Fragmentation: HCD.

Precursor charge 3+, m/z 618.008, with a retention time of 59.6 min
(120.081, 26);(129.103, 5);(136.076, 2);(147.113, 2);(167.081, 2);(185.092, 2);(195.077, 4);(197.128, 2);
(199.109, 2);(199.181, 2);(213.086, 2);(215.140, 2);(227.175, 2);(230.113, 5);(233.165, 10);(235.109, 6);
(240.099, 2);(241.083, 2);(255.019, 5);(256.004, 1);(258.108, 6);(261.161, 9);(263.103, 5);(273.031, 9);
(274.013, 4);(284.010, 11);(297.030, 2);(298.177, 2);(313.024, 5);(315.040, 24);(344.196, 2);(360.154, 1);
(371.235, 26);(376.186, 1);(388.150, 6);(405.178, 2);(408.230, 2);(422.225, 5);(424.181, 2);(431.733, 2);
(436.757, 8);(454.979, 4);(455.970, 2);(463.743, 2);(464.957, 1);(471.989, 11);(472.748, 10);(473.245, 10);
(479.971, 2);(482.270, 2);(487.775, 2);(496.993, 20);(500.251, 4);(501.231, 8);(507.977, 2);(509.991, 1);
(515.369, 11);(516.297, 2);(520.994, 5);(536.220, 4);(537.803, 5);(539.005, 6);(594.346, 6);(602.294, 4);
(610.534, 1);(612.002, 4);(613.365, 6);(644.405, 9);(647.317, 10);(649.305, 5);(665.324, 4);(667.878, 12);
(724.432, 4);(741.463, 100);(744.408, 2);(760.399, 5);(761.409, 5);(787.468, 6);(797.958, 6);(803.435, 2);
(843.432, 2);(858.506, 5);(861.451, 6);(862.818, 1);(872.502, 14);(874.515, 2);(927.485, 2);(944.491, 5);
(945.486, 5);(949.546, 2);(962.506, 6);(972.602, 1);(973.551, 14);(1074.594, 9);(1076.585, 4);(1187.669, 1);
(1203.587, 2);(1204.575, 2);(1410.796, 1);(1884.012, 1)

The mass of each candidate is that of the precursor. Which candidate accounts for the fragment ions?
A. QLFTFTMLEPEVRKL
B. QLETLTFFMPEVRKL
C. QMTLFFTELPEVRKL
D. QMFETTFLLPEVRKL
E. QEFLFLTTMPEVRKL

Answer: E
In terms of matched b and y ions, the counts are 4 for A, 6 for B, 4 for C, 5 for D and 17 for E.

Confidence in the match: near certain, 99%
Annotation: 515.37 (y4), 644.41 (y5), 741.46 (y6), 371.24 (y6++), 872.50 (y7), 436.76 (y7++), 973.55 (y8), 1074.59 (y9), 537.80 (y9++), 1187.67 (y10), 594.35 (y10++), 667.88 (y11++), 724.43 (y12++), 797.96 (y13++), 258.11 (b2), 405.18 (b3), 665.32 (b5), 240.10 (b2-H2O), 241.08 (b2-NH3), 388.15 (b3-NH3), 500.25 (b4-H2O), 501.23 (b4-NH3), 647.32 (b5-H2O), 760.40 (b6-H2O), 861.45 (b7-H2O), 962.51 (b8-H2O), 230.11 (a2), 612.00 (parent-H2O+++), 197.13 (int. LT-H2O), 215.14 (int. LT), 233.17 (int. FL-CO), 261.16 (int. FL), 408.23 (int. FLF), 482.27 (int. PEVR), 120.08 (immonium F)